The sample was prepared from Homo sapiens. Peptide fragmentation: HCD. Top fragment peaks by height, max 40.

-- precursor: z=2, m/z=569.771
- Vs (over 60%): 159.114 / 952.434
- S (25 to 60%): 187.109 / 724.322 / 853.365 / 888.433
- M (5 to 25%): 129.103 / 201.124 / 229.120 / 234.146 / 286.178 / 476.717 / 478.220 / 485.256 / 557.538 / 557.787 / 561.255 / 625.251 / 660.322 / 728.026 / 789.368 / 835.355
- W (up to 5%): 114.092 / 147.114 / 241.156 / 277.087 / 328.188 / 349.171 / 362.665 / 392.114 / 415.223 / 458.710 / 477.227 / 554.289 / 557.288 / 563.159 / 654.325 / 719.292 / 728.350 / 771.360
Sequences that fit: {"SVVEVM(+15.99)EDSK": 0.99}
Elemental formula: C46H79N11O20S
Share of listed intensity explained: 86%
Cleavages seen: 8 of 9
From protein: V-type proton ATPase subunit C 2 (ATP6V1C2, Q8NEY4)
Location: 74-83
Precursor neutral mass: 1137.527 Da
Residues the ladder does not order: S1-V2
Fragment annotation: 129.103 [y1-H2O], 147.114 [y1], 159.114 [a2], 187.109 [b2], 201.124 [int(VE-CO)], 229.120 [int(VE)], 234.146 [y2], 277.087 [int(M(+15.99)E)], 286.178 [b3], 328.188 [int(VVE)], 349.171 [y3], 362.665 [y6²⁺], 392.114 [int(M(+15.99)ED)], 415.223 [b4], 476.717 [y8²⁺], 478.220 [y4], 561.255 [prec-NH3²⁺], 625.251 [y5], 660.322 [y6-CH4SO], 724.322 [y6], 789.368 [y7-CH4SO], 835.355 [y7-H2O], 853.365 [y7], 888.433 [y8-CH4SO], 952.434 [y8]